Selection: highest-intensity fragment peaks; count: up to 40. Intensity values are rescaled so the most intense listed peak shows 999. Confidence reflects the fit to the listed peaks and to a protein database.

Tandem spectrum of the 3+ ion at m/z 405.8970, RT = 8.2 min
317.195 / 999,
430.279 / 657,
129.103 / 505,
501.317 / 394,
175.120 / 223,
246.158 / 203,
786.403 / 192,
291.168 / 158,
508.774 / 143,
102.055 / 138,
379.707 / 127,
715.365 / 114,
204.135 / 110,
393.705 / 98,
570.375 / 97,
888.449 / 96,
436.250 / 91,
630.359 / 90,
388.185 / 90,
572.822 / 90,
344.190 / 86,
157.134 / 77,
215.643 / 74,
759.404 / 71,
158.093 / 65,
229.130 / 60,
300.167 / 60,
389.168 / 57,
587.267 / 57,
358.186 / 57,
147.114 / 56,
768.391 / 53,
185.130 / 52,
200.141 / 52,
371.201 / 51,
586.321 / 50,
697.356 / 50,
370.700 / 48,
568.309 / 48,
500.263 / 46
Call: AKKEEEALAAR
Estimated confidence: 99%
Modified residues: none | Precursor mass error: +6.0 ppm | Matched intensity: 74% | Bond coverage: 10 of 10 | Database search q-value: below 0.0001 | Measured neutral mass: 1214.669 Da | Residues the ladder does not order: none
Assigned peaks:
317.195 / 999 y3,
430.279 / 657 y4,
129.103 / 505 ?,
501.317 / 394 y5,
175.120 / 223 y1,
246.158 / 203 y2,
786.403 / 192 b7,
291.168 / 158 ?,
508.774 / 143 y9 2+,
102.055 / 138 E immonium,
379.707 / 127 ?,
715.365 / 114 b6,
204.135 / 110 ?,
393.705 / 98 b7 2+,
570.375 / 97 ?,
888.449 / 96 y8,
436.250 / 91 ?,
630.359 / 90 y6,
388.185 / 90 ?,
572.822 / 90 y10 2+,
344.190 / 86 ?,
157.134 / 77 internal AL-CO,
215.643 / 74 y4 2+,
759.404 / 71 y7,
158.093 / 65 y1-NH3,
229.130 / 60 y2-NH3,
300.167 / 60 y3-NH3,
389.168 / 57 ?,
587.267 / 57 ?,
358.186 / 57 b6 2+,
147.114 / 56 ?,
768.391 / 53 b7-H2O,
185.130 / 52 internal AL,
200.141 / 52 b2,
371.201 / 51 y7-H2O 2+,
586.321 / 50 b5,
697.356 / 50 b6-H2O,
370.700 / 48 ?,
568.309 / 48 b5-H2O,
500.263 / 46 y9-NH3 2+

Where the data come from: Experimental condition: material: cells; genotype: wild type; treatment: electron donor: methanol; dose: 20 mM; medium: sulfate basal medium with cobalt and vitamin B12; time: mid-exponential phase. Enzymatic digestion was performed using trypsin. Recorded with HCD fragmentation (instrument: Orbitrap Exploris 480).